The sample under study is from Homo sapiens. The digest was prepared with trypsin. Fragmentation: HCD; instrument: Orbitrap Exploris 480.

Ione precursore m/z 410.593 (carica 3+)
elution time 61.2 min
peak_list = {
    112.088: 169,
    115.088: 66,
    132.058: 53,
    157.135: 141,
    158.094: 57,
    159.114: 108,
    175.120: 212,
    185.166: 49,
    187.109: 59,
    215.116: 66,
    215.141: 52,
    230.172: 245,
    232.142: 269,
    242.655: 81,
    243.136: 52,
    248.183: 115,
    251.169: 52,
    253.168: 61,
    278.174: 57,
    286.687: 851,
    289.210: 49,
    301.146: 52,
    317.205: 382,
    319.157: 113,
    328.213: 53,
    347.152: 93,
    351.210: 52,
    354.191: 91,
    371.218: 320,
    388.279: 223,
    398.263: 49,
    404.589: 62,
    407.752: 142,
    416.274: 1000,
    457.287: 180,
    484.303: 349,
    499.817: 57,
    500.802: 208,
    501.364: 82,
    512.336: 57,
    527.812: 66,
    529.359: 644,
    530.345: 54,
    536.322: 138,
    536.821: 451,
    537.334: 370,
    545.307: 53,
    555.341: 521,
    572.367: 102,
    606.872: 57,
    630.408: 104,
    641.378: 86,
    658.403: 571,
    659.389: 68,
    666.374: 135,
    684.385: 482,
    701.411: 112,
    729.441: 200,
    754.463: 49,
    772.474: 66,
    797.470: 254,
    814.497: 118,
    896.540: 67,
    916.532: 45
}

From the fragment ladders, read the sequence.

The neutral mass is 1228.757 Da for the 3+ precursor at m/z 410.593.

y series from the C-terminal end, starting value H2O + H+ (19.018):
y1 175.120: +156.102 = R
y2 232.142: +57.022 = G
y? 572.367: +340.225 = a gap (residues unknown)
y? 701.411: +129.044 = E
y? 814.497: +113.086 = L/I
How far from the last y ion to MH+? 415.27 = a mass that would fit S + V, after taking off the terminal +229.16

b ions read from the N-terminal end; the starting point is a proton (1.007):
b1 317.205: +316.198 = S with the terminal +229.16
b2 416.274: +99.069 = V
b3 529.359: +113.085 = L/I
b4 658.403: +129.044 = E
b5 729.441: +71.038 = A

Between the cleavages of b 729.441 and y 232.142, by the precursor mass: 269.19 = a mass that would fit L/I + R

Together the steps give [+229.1629]-SVLEA[269.19 Da]GR, with each open stretch written as its mass. L = Leu or Ile.

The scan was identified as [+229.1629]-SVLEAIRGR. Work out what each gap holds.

IR weighs 269.185, for the gap of 269.19.
The whole peptide comes to 1228.745 Da, against 1228.757 measured.

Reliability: 99%
Fragment matches:
- 175.120: y1
- 232.142: y2
- 251.169: y4++
- 572.367: y5
- 286.687: y5++
- 701.411: y6
- 351.210: y6++
- 814.497: y7
- 407.752: y7++
- 457.287: y8++
- 317.205: b1
- 416.274: b2
- 529.359: b3
- 658.403: b4
- 729.441: b5
- 499.817: b7++
- 158.094: y1-NH3
- 215.116: y2-NH3
- 371.218: y3-NH3
- 484.303: y4-NH3
- 242.655: y4-NH3++
- 555.341: y5-NH3
- 278.174: y5-NH3++
- 684.385: y6-NH3
- 797.470: y7-NH3
- 896.540: y8-NH3
- 398.263: b2-H2O
- 289.210: a1
- 388.279: a2
- 501.364: a3
- 630.408: a4
- 404.589: parent-H2O+++
- 215.141: internal LE-CO
- 243.136: internal LE
- 112.088: imm. R-NH3
- 230.172: tag ion